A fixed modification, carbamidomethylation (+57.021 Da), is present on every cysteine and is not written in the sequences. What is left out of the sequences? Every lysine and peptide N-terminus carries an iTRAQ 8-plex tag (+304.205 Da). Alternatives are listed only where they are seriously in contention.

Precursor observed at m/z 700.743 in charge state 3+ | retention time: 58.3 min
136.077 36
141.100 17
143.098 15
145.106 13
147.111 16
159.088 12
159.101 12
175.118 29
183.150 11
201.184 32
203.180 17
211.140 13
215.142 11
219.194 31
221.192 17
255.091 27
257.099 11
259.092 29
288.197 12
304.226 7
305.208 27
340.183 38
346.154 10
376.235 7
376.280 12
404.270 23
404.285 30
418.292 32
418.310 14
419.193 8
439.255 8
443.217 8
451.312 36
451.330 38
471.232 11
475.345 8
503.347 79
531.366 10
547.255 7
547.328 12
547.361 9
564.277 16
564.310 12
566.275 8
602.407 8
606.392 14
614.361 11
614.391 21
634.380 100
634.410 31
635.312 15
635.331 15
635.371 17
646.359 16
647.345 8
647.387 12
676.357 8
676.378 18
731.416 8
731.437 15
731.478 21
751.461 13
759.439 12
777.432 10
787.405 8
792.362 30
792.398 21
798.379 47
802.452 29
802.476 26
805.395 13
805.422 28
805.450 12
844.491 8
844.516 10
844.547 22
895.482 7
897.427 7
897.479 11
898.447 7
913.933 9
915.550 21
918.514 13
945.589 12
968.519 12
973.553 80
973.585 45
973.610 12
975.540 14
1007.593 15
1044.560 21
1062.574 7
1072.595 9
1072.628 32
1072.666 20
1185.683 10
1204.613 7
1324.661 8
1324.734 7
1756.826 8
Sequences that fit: {"VVMPLEVLLTSYK": "very high, 99%"}
Chemical formula: C84[13C]14H166N20[15N]2O25S | Theoretical neutral mass: 2099.2526 Da | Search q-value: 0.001 | Organism: Arachis hypogaea | Stretches of unproven order: T10-S11
Ion assignments: immonium Y at 136.077; cleaved tag at 305.208; internal PLE at 340.183; a1 at 376.280; b1 at 404.285; internal PLEV at 439.255; y1 at 451.312; a2 at 475.345; b2 at 503.347; a3 at 606.392; y2 at 614.391; b3 at 634.380; b4 at 731.437; y4 at 802.452; b5 at 844.516; y5 at 915.550; b6 at 973.585; b7 at 1072.628

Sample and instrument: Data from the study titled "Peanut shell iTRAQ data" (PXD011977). The sample was sourced from Arachis hypogaea. Sample conditions: run type: fraction series; material: shell; extract: high-pH reversed-phase peptide fraction; itraq channels: mixed treatment conditions. The protease used was trypsin. The measurements were made on TripleTOF 5600.